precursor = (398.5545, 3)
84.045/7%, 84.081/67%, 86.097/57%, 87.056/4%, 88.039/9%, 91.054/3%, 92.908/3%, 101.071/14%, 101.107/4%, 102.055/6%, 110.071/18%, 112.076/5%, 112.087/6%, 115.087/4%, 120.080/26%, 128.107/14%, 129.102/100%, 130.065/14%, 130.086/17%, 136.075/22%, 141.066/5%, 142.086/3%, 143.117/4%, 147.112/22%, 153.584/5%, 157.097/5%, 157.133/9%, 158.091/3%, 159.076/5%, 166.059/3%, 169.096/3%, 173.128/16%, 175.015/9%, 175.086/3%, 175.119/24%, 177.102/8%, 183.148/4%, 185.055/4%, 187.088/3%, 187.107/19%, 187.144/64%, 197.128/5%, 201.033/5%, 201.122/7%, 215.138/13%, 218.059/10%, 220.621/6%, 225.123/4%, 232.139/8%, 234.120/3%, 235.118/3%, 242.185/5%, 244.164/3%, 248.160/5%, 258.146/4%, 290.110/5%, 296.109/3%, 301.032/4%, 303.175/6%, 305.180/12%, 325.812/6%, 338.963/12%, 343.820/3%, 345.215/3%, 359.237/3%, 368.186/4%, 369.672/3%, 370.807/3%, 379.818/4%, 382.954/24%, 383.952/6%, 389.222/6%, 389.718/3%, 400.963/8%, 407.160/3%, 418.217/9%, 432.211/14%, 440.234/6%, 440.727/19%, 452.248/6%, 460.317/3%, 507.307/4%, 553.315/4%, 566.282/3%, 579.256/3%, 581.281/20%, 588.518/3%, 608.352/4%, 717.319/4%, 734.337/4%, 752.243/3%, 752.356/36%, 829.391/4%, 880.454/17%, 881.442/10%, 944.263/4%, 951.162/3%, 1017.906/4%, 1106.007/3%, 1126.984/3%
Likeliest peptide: VTIKGENFGTK (prob. 99%)
Modified residues: none
Error: -2.9 ppm
Intensity explained: 44%
Protein match: IPT/TIG domain-containing protein (NITMOv2_1097, A0A0K2G998)
Species: Nitrospira moscoviensis
Stretches of unproven order: V1-T2, G5-N7
Assignments:
mz,ion
129.102,y1-H2O
84.081,immonium K-NH3
86.097,immonium L/I
752.356,y7
120.080,immonium F
147.112,y1
440.727,y8^2+
880.454,y8
130.086,y1-NH3
173.128,a2
432.211,y8-NH3^2+
305.180,y3
84.045,immonium E-H2O
201.122,b2
452.248,y4
102.055,immonium E
248.160,y2
87.056,immonium N
101.107,immonium K
734.337,y7-H2O

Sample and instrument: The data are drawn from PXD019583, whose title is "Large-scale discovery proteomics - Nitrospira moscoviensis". The biological source of the sample is Nitrospira moscoviensis. Conditions of this sample: run type: fraction series; strain: M-1; genome: NZ_CP011801.1; material: cells; medium: NOB mineral salts medium with nitrite; setting: membrane bioreactor, steady state; extract: soluble protein fraction, high pH reversed-phase fractionated; fraction: high pH fraction 3. The digesting enzyme was trypsin. The data come from Q Exactive.